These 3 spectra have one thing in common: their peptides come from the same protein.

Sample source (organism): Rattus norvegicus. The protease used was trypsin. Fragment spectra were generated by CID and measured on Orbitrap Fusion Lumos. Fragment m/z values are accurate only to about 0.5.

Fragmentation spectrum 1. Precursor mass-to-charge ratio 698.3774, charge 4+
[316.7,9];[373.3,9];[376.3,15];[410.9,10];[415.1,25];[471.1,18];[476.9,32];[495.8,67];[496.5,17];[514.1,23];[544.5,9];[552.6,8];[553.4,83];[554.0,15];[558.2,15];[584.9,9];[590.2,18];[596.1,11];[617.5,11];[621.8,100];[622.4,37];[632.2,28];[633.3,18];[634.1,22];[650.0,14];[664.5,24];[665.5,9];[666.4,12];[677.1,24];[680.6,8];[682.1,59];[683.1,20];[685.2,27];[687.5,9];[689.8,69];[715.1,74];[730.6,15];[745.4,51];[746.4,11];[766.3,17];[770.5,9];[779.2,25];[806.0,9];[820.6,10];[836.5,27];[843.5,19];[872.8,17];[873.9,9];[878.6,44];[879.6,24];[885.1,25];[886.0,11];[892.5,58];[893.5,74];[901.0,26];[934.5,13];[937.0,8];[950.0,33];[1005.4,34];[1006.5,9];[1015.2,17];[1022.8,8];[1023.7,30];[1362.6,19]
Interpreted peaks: 376.3 = y(1) | 410.9 = y(3)(2+) | 476.9 = y(8)(3+) | 495.8 = y(5)(2+) | 553.4 = y(6)(2+) | 558.2 = y(10)(3+) | 596.1 = y(11)(3+) | 617.5 = b(8)(2+) | 621.8 = y(7)(2+) | 632.2 = b(3) | 682.1 = b(9)(2+) | 715.1 = y(8)(2+) | 745.4 = b(4) | 746.4 = b(4) 13C | 806.0 = b(16)(3+) | 820.6 = y(3) | 836.5 = y(10)(2+) | 843.5 = b(11)(2+) | 892.5 = b(5) | 893.5 = y(11)(2+) | 901.0 = b(12)(2+) | 950.0 = y(12)(2+) | 1005.4 = b(6) | 1006.5 = b(6) 13C | 1023.7 = y(13)(2+) | 1362.6 = b(9)
Peptide: (+229.16)-C(+57.02)NQIFINNEWHDAVSK(+229.16)K(+229.16)
Certainty: confident
Close rivals: none close

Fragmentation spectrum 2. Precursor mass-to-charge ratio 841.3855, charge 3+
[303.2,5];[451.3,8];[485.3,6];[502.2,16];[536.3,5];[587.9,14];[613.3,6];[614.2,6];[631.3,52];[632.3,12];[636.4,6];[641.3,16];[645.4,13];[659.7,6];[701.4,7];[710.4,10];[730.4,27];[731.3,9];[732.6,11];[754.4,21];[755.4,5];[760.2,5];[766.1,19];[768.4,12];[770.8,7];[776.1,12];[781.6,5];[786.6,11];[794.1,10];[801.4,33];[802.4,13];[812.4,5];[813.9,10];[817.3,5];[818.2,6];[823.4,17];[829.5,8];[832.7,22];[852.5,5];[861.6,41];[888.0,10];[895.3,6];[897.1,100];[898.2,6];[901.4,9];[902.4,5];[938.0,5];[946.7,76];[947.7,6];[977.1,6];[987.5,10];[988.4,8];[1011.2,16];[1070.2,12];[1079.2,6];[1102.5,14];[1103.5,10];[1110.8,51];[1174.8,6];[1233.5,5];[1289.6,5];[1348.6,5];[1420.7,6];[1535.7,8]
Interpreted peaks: 303.2 = y(2) | 451.3 = b(6)(2+) | 485.3 = y(4)-NH3 | 502.2 = y(4) | 587.9 = b(9)(2+) | 614.2 = y(5)-NH3 | 631.3 = y(5) | 632.3 = y(5) 13C | 636.4 = b(10)-H2O(2+) | 641.3 = b(4) | 645.4 = b(10)(2+) | 701.4 = y(12)-H2O(2+) | 710.4 = y(12)(2+) | 730.4 = y(6) | 731.3 = y(6) 13C | 754.4 = b(5) | 755.4 = b(5) 13C | 801.4 = y(7) | 802.4 = y(7) 13C | 852.5 = b(13)-H2O(2+) | 861.6 = b(13)(2+) | 888.0 = b(14)-H2O(2+) | 897.1 = b(14)(2+) | 901.4 = b(6) | 902.4 = b(6) 13C | 946.7 = b(15)(2+) | 987.5 = y(8) | 1011.2 = b(16)(2+) | 1102.5 = y(9) | 1110.8 = b(18)(2+) | 1233.5 = y(10) | 1289.6 = b(10) | 1348.6 = y(11) | 1420.7 = b(11) | 1535.7 = b(12)
Peptide: (+229.16)-SPNIIM(+15.99)SDADMDWAVEQAHF
Certainty: confident
Close rivals: none close

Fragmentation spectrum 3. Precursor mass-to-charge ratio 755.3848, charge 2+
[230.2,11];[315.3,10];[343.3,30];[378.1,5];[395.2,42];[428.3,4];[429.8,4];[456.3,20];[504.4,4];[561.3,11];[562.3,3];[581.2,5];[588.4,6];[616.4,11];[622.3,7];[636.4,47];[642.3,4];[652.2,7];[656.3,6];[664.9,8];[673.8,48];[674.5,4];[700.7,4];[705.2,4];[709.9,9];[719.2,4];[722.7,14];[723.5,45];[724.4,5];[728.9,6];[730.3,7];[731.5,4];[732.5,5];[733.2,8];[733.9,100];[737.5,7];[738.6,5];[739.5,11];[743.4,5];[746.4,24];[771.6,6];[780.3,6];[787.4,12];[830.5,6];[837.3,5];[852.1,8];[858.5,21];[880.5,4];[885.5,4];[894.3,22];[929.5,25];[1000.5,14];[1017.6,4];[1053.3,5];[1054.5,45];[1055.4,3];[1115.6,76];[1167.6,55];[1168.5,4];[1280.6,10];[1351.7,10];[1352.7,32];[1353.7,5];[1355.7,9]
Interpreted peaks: 315.3 = a(1) | 343.3 = b(1) | 378.1 = y(3)-NH3 | 395.2 = y(3) | 428.3 = a(2) | 456.3 = b(2) | 581.2 = y(5) | 588.4 = a(3) | 616.4 = b(3) | 636.4 = b(11)(2+) | 652.2 = y(6) | 664.9 = b(12)(2+) | 723.5 = y(7) | 724.4 = y(7) 13C | 730.3 = b(5) | 731.5 = b(5) 13C | 746.4 = prec-H2O(2+) | 780.3 = y(8) | 787.4 = b(6) | 830.5 = a(7) | 837.3 = y(9) | 858.5 = b(7) | 894.3 = y(10) | 929.5 = b(8) | 1000.5 = b(9) | 1054.5 = y(11) | 1055.4 = y(11) 13C | 1115.6 = b(10) | 1167.6 = y(12) | 1168.5 = y(12) 13C
Peptide: (+229.16)-LLC(+57.02)GGGAAADRGY
Certainty: confident
Close rivals: none close

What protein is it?
Aldehyde dehydrogenase, mitochondrial (Aldh2, P11884).

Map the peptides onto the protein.
CNQIFINNEWHDAVSKK (38-54), SPNIIMSDADMDWAVEQAHF (292-311), LLCGGGAAADRGY (386-398).

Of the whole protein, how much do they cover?
Coverage by residue: 50 of 519 (10%).